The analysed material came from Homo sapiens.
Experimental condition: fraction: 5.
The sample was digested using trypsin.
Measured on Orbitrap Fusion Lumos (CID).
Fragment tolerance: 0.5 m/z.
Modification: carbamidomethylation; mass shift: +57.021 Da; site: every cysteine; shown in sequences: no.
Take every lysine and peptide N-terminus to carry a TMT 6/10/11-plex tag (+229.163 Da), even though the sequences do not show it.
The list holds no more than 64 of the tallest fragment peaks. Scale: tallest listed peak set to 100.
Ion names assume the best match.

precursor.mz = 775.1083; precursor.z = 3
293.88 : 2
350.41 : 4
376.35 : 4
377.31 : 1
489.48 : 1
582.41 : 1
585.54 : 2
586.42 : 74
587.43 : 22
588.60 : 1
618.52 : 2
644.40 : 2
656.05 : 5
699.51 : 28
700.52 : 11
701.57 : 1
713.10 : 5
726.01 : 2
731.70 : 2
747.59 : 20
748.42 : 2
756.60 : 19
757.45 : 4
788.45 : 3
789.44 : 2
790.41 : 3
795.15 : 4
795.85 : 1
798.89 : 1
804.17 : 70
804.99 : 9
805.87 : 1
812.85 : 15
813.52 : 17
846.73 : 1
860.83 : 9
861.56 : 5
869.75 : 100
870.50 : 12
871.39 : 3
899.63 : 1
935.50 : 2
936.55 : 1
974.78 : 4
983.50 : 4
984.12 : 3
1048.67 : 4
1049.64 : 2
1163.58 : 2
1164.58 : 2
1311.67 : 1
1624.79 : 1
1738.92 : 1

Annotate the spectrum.
376.35: y1 +K
586.42: y3 +PI
699.51: y4 +I
350.41: y4 2+
899.63: y6 +SI
983.50: y15 2+
788.45: b5
935.50: b6 +F
1048.67: b7 +L
1163.58: b8 +D
656.05: b9 2+ +F
713.10: b10 2+ +N
756.60: b11 2+ +S
812.85: b12 2+ +I
869.75: b13 2+ +I
747.59: b11-H2O 2+
804.17: b12-H2O 2+
860.83: b13-H2O 2+
377.31: y1 13C
587.43: y3 13C
700.52: y4 13C
789.44: b5 13C
936.55: b6 13C
1049.64: b7 13C
1164.58: b8 13C

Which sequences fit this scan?
QEGPFFLDFNSIIPIK
Chance of being right: 0.99

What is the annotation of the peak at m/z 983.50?
The peak at m/z 983.50 is assigned to y15 2+, which represents the last 15 residues (EGPFFLDFNSIIPIK), charge 2+.

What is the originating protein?
Calpain-7 (CAPN7, Q9Y6W3), residues 793 to 808.

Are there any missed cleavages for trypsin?
The peptide contains none.